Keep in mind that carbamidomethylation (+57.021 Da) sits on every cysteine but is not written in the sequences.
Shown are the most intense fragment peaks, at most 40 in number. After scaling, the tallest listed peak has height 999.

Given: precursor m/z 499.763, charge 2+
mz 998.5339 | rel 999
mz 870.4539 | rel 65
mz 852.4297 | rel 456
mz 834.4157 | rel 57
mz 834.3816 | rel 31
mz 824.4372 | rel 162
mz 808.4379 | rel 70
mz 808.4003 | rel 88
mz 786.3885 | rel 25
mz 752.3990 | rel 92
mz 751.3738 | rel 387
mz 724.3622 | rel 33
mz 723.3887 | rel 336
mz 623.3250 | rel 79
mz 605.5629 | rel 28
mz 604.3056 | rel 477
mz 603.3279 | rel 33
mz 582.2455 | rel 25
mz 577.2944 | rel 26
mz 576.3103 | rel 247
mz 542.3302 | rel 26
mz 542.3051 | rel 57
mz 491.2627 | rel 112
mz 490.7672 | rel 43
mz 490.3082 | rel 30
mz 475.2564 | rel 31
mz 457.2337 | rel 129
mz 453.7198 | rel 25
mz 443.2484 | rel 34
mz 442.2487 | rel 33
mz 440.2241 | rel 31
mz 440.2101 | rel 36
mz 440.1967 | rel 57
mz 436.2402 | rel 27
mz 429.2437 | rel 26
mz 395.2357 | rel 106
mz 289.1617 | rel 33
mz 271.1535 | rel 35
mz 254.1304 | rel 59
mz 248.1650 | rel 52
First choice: NRWFFTK
Probability: 0.99
Calculated monoisotopic mass: 997.5134 Da | Share of listed intensity explained: 70% | Backbone bonds with an ion: 5 of 6 | Neutral mass: 997.511 Da | Order taken from the database: N1-R2
Explained peaks: 248.1650 is y2; 254.1304 is b2-NH3; 271.1535 is b2; 395.2357 is y3; 429.2437 is a3; 440.2101 is b3-NH3; 457.2337 is b3; 490.7672 is prec-H2O 2+; 491.2627 is prec-NH3 2+; 542.3051 is y4; 576.3103 is a4; 604.3056 is b4; 751.3738 is b5; 834.4157 is b6-H2O; 852.4297 is b6; 998.5339 is prec

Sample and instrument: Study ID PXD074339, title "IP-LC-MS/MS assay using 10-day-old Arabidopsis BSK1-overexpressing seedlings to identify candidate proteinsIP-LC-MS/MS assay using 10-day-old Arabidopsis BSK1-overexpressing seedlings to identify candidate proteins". Sampled organism(s): Arabidopsis thaliana. Conditions of this sample: material: seedlings; time: 10 days; extract: anti-GFP immunoprecipitation. Digest: trypsin. Spectra were acquired by CID fragmentation; the instrument was timsTOF Pro.